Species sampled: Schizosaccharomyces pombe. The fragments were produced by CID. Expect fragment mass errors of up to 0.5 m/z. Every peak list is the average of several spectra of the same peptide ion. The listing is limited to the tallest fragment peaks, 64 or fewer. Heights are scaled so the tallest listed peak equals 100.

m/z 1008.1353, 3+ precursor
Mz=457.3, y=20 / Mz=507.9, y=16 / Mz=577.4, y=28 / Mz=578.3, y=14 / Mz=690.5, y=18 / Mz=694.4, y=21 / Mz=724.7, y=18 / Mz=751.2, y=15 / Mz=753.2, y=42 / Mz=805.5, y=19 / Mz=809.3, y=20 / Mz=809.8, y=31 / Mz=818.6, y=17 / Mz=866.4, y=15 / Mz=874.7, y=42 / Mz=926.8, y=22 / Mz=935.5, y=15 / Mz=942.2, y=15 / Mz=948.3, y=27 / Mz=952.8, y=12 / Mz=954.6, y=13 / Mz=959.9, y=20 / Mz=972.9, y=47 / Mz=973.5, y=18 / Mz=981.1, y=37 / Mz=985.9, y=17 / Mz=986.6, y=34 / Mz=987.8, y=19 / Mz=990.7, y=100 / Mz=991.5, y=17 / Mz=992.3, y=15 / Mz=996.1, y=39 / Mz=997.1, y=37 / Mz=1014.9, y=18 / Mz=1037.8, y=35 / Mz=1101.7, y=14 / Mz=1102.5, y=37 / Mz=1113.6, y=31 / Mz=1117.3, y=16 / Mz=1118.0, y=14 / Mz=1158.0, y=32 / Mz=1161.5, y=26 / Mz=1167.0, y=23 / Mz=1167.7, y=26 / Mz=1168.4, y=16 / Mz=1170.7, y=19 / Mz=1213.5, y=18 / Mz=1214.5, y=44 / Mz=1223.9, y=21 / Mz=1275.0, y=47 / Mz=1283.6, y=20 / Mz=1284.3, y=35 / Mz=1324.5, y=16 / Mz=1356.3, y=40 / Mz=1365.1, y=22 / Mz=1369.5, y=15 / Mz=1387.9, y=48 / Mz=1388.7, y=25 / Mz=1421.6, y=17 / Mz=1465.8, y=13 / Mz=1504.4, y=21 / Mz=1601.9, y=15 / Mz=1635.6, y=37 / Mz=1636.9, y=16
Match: INDNPENM(+15.99)C(+57.02)GLM(+15.99)TIGDNSPQVLSTLTR
Confidence: confident, 99%
Also possible: none found
Modifications: oxidation on M8, carbamidomethylation on C9 and oxidation on M12; Calculated mass: 3021.3842 Da; Cleavages seen: 12 of 26; From protein: 26S proteasome regulatory subunit rpn10 (rpn10, O94444); Taxon: Schizosaccharomyces pombe; Order not shown by the fragments: I1-N4, P5-E6, M8-C9, L11-M12, G15-N17, P19-V21, S23-R27
Ions assigned:
577.4 → y5+
690.5 → y6+ +L
1014.9 → y9+ +PQV
507.9 → y9++
1101.7 → y10+ +S
1387.9 → y13+ +GDN
694.4 → y13++
751.2 → y14++ +I
1601.9 → y15+ +T
959.9 → y18++ +GLM(+15.99)
1113.6 → y20++ +M(+15.99)C(+57.02)
1170.7 → y21++ +N
1283.6 → y23++ +PE
457.3 → b4+
1161.5 → b10+
1421.6 → b12+ +LM(+15.99)
1635.6 → b14+ +TI
818.6 → b14++
1167.0 → b21++
1223.9 → b22++ +L
753.2 → b13-H2O++
996.1 → b18-H2O++
1158.0 → b21-H2O++
1214.5 → b22-H2O++
578.3 → y5+ iso1